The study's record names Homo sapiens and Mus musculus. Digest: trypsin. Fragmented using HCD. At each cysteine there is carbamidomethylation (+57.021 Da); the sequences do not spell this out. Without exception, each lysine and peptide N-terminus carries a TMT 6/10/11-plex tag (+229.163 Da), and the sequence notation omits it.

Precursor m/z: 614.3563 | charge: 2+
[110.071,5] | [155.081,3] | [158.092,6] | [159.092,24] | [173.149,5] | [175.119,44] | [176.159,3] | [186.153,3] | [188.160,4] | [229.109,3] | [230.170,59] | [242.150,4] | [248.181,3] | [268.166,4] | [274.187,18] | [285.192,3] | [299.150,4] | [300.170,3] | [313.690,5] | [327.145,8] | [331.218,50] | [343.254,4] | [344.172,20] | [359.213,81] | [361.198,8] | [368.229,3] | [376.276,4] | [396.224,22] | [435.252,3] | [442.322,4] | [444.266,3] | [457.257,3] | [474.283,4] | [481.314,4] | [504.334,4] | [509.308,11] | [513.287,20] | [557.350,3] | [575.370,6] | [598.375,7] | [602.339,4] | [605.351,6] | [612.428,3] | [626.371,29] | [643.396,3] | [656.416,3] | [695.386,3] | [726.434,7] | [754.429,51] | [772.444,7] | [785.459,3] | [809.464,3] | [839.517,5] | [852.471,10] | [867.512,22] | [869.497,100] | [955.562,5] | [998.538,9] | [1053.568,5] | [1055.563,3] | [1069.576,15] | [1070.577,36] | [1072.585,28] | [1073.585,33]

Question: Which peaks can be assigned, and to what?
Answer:
175.119 → y1 +R
361.198 → y2 +W
474.283 → y3 +I
602.339 → y4 +Q
772.444 → y6 +GL
869.497 → y7 +P
435.252 → y7++
359.213 → b1 +E
513.287 → b3 +PG
626.371 → b4 +L
754.429 → b5 +Q
867.512 → b6 +I
158.092 → y1-NH3
344.172 → y2-NH3
457.257 → y3-NH3
852.471 → y7-NH3
331.218 → a1
598.375 → a4
726.434 → a5
839.517 → a6
605.351 → parent-H2O++
155.081 → internal-PG
242.150 → internal-LQ
268.166 → internal-PGL
300.170 → internal-IW
396.224 → internal-PGLQ
509.308 → internal-PGLQI
695.386 → internal-PGLQIW
159.092 → W immonium
230.170 → intact tag

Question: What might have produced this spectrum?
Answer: EPGLQIWR, 0.99
Probable second peptide in the scan: VDLVEAAEAHAQK (3+), giving y1 376.276, b2 444.266, y2 504.334, b3 557.350, y3 575.370, b4 656.416, b5 785.459